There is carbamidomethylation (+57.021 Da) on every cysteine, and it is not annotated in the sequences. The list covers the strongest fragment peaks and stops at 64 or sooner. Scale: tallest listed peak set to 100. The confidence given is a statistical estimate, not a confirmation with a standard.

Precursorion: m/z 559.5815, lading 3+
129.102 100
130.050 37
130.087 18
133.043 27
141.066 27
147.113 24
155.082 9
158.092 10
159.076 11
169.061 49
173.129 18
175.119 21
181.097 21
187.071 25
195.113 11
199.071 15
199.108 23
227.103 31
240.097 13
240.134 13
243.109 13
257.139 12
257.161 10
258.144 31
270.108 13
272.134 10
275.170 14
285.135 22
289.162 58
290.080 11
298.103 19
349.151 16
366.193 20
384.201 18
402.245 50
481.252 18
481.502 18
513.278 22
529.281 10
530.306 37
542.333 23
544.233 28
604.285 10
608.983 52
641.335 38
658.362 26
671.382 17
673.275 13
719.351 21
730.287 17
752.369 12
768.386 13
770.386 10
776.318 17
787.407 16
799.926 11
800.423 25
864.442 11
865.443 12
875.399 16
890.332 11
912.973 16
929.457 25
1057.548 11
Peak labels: immonium C(cam) 133.043, y1-NH3 158.092, y1 175.119, a2 257.139, y3-NH3 272.134, b2 285.135, y3 289.162, b3-H2O 366.193, b3 384.201, y4 402.245, y5-NH3 513.278, y5 530.306, b4 544.233, y6-NH3 641.335, y6 658.362, b5 673.275, y7-NH3 770.386, y7 787.407, b7 890.332
Proposed sequence: HFVCEGCEQQLGGR
How sure: confident, 99%
Modified residues: only the fixed ones
Elemental formula: C68H105N23O23S2
Bonds covered: 10 of 13
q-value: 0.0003
Source protein: LIM and cysteine-rich domains protein 1 (LMCD1, Q17QE2)
Location: 330-343

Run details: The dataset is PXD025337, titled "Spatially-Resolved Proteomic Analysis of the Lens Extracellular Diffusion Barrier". The sample under study is from Bos taurus. Experimental condition: material: lens cortex (laser capture microdissected). The proteins had been digested by trypsin. Tandem mass spectra were obtained on Q Exactive Plus by means of HCD fragmentation.